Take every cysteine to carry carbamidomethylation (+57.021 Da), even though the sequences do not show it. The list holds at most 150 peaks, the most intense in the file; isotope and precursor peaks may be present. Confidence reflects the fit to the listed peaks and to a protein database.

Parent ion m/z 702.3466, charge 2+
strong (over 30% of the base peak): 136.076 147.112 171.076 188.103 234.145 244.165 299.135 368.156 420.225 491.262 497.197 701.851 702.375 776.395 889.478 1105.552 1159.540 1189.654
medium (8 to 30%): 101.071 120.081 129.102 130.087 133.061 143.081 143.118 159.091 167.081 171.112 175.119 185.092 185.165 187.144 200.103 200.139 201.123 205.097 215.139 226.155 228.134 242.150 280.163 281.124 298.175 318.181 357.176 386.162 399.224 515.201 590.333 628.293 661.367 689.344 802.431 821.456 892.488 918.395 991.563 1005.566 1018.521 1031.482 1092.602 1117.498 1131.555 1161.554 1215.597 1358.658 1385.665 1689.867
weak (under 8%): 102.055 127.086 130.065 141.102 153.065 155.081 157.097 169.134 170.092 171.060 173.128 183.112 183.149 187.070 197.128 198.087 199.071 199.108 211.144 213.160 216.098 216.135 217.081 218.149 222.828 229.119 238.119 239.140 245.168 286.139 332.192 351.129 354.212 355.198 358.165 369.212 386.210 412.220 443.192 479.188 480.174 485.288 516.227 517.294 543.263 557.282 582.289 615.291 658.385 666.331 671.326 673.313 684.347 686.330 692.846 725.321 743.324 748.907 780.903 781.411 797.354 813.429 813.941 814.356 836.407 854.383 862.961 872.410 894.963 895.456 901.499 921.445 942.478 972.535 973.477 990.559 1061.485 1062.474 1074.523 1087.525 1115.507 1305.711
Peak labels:
  147.112 y1
  234.145 y2
  420.225 y3
  491.262 y4
  590.333 y5
  661.367 y6
  776.395 y7
  889.478 y8
  1018.521 y9
  1105.552 y10
  171.076 b2
  299.135 b3
  628.293 b6
  743.324 b7
  814.356 b8
  129.102 y1-H2O
  130.087 y1-NH3
  216.135 y2-H2O
  1215.597 y11-H2O
  153.065 b2-H2O
  281.124 b3-H2O
  368.156 b4-H2O
  497.197 b5-H2O
  143.081 a2
  143.118 int. AV-CO
  171.112 int. AV
  187.070 int. DA
  188.103 int. QS-CO
  198.087 int. QS-H2O
  199.071 int. SE-H2O
  200.103 int. AQ
  201.123 int. ID-CO
  216.098 int. QS
  217.081 int. SE
  229.119 int. ID
  242.150 int. AVA
  286.139 int. DAV
  357.176 int. DAVA
  399.224 int. IDAV
  101.071 imm. Q
  102.055 imm. E
  159.091 imm. W
Candidates:
  [Formyl]-AAQSEIDAVAWSK | 80%

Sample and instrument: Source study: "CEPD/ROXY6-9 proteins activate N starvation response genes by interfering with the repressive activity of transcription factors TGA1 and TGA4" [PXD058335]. Biological source: Arabidopsis thaliana. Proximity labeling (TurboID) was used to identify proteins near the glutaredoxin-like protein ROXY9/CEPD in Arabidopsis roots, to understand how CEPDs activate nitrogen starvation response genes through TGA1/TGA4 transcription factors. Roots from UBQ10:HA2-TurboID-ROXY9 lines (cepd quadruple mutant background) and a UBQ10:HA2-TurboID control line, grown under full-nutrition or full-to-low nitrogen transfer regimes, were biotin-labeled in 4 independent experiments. Experimental condition: strain: Col-0; material: root; treatment: biotin 150 µM, 1 h; extract: streptavidin pull-down of biotinylated proteins. Peptides were produced with trypsin as the protease. The experiment used Q Exactive HF as its mass spectrometer. The software merged each recognised isotope cluster into one peak at charge 1.